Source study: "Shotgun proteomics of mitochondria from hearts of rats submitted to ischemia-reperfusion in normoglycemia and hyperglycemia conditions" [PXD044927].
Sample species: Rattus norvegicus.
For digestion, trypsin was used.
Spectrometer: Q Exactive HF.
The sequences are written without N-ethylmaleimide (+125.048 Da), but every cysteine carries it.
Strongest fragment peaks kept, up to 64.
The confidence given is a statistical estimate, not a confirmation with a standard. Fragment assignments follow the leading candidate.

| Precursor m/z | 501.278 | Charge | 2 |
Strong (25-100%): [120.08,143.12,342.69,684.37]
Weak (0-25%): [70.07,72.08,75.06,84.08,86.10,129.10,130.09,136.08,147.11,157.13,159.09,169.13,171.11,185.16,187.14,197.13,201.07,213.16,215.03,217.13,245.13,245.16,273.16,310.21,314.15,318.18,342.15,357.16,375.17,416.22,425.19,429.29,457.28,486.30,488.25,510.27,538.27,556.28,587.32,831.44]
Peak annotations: y1+ 147.11, y2+ 375.17, y3+ 488.25, y4+ 587.32, y5+ 684.37, y5++ 342.69, y6+ 831.44, y6++ 416.22, b2+ 171.11, b3+ 318.18, y1-H2O+ 129.10, y1-NH3+ 130.09, y2-H2O+ 357.16, a2+ 143.12, int(PV-CO) 169.13, int(VL-CO) 185.16, int(PV) 197.13, int(VL) 213.16, int(FP-CO) 217.13, int(FP) 245.13, int(PVL) 310.21, int(LC-CO) 314.15, int(LC) 342.15, int(IFPV) 457.28, int(PVLC) 538.27, immonium P 70.07, immonium V 72.08, immonium K-NH3 84.08, immonium L/I 86.10, immonium F 120.08
Peptide: GIFPVLCK (confidence 0.99)
Mods: only the fixed ones
Chemical formula: C48H76N10O11S
Intensity explained: 93%
Bonds covered: 6 of 7
Neutral mass: 1000.541 Da
Order taken from the database: G1-I2